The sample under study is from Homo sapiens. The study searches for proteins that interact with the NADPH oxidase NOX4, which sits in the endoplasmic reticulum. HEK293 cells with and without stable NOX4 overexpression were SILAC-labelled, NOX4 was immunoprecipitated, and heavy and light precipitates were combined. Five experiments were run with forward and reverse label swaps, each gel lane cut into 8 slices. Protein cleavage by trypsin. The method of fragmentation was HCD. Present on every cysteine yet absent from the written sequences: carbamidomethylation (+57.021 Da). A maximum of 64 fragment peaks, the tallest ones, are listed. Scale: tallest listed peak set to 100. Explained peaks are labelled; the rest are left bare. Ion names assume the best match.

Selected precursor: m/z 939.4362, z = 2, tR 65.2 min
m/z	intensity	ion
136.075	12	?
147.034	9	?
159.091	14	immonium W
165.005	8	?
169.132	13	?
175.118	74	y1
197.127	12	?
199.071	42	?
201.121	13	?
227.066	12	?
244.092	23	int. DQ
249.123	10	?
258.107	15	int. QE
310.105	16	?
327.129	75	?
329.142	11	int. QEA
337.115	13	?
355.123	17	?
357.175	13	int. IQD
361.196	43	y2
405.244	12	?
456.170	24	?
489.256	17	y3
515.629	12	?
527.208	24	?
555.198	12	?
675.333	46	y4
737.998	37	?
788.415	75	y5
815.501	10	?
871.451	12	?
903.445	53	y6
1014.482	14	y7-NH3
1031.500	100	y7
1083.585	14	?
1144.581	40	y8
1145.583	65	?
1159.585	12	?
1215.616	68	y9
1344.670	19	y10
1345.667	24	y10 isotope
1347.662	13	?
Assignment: [+42.0106]-M[+15.9949]TDQEAIQDLWQWR, 0.90
Mods: acetylation on the N-terminus and oxidation on M1; Molecular formula: C82H120N22O27S; Protein match: Nucleophosmin (NPM1, P06748); Protein positions: 278-291; Organism: Homo sapiens; Measured neutral mass: 1876.858 Da; Stretches of unproven order: M1-Q4